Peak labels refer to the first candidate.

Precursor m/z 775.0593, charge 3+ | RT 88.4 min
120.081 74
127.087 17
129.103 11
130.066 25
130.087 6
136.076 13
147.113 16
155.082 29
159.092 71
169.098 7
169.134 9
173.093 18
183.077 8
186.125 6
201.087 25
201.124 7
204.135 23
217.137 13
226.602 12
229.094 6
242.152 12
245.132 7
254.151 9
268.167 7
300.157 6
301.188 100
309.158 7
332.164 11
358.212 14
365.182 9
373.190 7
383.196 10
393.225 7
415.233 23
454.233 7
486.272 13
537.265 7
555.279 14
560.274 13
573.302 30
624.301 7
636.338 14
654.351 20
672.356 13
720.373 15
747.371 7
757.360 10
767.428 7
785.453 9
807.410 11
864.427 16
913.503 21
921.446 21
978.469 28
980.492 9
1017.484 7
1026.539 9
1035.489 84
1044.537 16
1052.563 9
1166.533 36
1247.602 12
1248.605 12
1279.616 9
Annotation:
mz,ion
147.11,y1 +K
204.14,y2 +G
301.19,y3 +P
358.21,y4 +G
415.23,y5 +G
486.27,y6 +A
573.30,y7 +S
720.37,y8 +F
807.41,y9 +S
864.43,y10 +G
921.45,y11 +G
978.47,y12 +G
1035.49,y13 +G
1166.53,y14 +M
1279.62,y15 +L
201.09,b2 +EA
300.16,b3 +V
672.36,b7
785.45,b8 +L
913.50,b9 +Q
1044.54,b10 +M
129.10,y1-H2O
130.09,y1-NH3
186.13,y2-H2O
1017.48,y13-H2O
183.08,b2-H2O
383.20,b4-H2O
454.23,b5-H2O
555.28,b6-H2O
654.35,b7-H2O
767.43,b8-H2O
1026.54,b10-H2O
173.09,a2
127.09,int GP-CO
155.08,int GP
201.12,int VT
217.14,int ML-CO
229.09,int GGGG
242.15,int LQ
245.13,int ML
373.19,int LQM
120.08,imm(F)
Rank 1: EAVTATVLQMLMGGGGSFSAGGPGK, almost certain, 99%
PTMs: none
Formula: C99H163N27O33S2
Monoisotopic mass: 2322.1348 Da
Mass error: +9.1 ppm
Share of listed intensity explained: 74%
Cleavages seen: 20 of 24
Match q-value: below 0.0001
Precursor neutral mass: 2322.156 Da
Order taken from the database: E1-A2, T4-V7

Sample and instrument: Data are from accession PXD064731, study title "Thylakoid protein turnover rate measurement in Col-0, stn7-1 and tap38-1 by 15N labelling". Taxonomy: Arabidopsis thaliana. Conditions of this sample: strain: Col-0; genotype: wild type; treatment: 15N metabolic labelling. Proteins were proteolysed with trypsin. Acquisition: HCD on Orbitrap Exploris 240.